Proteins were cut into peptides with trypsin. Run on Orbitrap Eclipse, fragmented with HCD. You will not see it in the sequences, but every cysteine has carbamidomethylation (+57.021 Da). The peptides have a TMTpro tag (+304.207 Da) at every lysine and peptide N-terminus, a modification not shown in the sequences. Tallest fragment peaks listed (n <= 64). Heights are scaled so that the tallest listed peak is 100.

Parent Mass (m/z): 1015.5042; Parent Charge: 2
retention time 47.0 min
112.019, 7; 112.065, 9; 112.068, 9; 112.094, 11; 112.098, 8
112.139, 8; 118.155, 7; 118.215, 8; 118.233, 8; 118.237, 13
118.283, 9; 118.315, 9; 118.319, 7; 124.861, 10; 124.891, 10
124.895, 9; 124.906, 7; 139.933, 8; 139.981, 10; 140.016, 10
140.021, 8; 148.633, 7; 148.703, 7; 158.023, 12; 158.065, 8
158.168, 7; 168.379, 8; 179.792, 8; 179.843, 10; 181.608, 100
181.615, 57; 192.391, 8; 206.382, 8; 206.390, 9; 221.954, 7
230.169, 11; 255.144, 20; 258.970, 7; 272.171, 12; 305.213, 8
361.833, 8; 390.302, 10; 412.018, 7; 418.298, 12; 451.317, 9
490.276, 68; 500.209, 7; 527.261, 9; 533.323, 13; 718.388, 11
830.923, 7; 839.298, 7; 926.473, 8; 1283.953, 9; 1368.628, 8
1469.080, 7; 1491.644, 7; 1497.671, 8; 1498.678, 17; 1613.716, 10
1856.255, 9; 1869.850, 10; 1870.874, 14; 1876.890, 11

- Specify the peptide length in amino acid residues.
  14 amino acid residues.

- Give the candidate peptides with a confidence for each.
  1. LDEYTQEEIDAFPR, 99%

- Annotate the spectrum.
  272.171: y2
490.276: y4
718.388: y6
1368.628: y11
1497.671: y12
418.298: b1
533.323: b2
926.473: b5
255.144: y2-NH3
390.302: a1
305.213: tag ion

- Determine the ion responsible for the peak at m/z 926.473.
  It is b5 at m/z 926.473: the first 5 residues (LDEYT), charge 1+.